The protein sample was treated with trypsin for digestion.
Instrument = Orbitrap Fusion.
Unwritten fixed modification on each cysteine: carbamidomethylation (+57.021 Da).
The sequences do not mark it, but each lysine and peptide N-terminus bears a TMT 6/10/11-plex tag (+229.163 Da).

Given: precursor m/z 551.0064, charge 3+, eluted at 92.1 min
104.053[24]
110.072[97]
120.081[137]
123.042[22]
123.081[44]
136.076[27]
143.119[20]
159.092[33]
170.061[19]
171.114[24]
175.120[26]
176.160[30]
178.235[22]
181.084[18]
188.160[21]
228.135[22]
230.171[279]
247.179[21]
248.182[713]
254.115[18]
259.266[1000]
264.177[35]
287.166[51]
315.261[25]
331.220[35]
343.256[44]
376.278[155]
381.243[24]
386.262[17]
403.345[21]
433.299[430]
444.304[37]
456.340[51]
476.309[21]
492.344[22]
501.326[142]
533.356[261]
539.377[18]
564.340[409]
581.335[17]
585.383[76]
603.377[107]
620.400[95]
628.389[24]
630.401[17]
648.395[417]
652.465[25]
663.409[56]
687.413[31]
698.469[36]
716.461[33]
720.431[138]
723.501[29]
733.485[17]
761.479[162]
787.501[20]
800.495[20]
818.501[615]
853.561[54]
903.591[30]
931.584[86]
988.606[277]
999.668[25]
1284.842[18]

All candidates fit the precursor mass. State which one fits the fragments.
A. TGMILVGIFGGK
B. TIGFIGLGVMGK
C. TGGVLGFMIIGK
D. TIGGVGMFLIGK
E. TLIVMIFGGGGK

It is B, TIGFIGLGVMGK.

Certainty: almost certain, 99%
Ions assigned: 818.501 b6, 433.299 y2, 648.395 b4, 564.340 y3, 230.171 cleaved tag, 988.606 b8, 761.479 b5, 376.278 y1, 501.326 b3, 720.431 y5, 120.081 Imm-F, 620.400 a4, 931.584 b7, 663.409 y4, 444.304 b2, 331.220 b1, 903.591 a7, 104.053 Imm-M, 171.114 int. IG, 228.135 int. GLG, 800.495 b6-18, 143.119 int. IG-28, 733.485 a5